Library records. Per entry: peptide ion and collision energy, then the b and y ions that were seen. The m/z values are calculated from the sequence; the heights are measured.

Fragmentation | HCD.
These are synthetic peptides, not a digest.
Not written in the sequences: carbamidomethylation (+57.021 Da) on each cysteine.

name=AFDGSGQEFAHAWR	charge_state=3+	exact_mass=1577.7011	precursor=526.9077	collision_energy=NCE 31
Mass  INTENSITY  label
175.119  27  y1
219.113  45  b2
285.151  5  y4++
320.669  3  y5++
334.140  18  b3
361.198  26  y2
394.204  4  y6++
432.235  47  y3
458.725  7  y7++
522.754  7  y8++
551.265  35  y9++
569.294  56  y4
594.781  29  y10++
623.292  72  y11++
640.331  54  y5
680.805  100  y12++
754.339  6  y13++
787.400  52  y6
916.442  43  y7
1044.501  8  y8
1101.522  10  y9
1188.554  2  y10
$$$$

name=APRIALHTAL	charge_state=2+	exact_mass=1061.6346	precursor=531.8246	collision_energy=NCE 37
Mass  INTENSITY  label
132.102  4  y1
203.139  5  y2
325.198  4  b3
380.235  35  b7++
430.759  23  b8++
438.282  2  b4
441.246  2  y4
466.277  12  b9++
509.319  15  b5
622.404  100  b6
759.462  15  b7
$$$$

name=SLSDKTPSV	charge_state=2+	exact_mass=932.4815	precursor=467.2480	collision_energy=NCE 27
Mass  INTENSITY  label
118.086  8  y1
201.123  44  b2
205.118  3  y2
288.155  3  b3
302.171  23  y3
367.190  2  y7++
403.219  10  y4
423.732  3  y8++
531.314  5  y5
632.325  7  b6
646.341  10  y6
729.378  1  b7
733.373  100  y7
816.410  6  b8
$$$$

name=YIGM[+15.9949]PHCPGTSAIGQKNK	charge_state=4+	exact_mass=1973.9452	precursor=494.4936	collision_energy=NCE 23
Mass  INTENSITY  label
277.155  8  b2
344.211  1  y6++
498.921  9  y14+++
547.933  1  y15+++
550.807  4  y11++
566.940  100  y16+++
574.331  6  y5
604.635  19  y17+++
630.822  2  y12++
687.415  1  y6
747.878  12  y14++
$$$$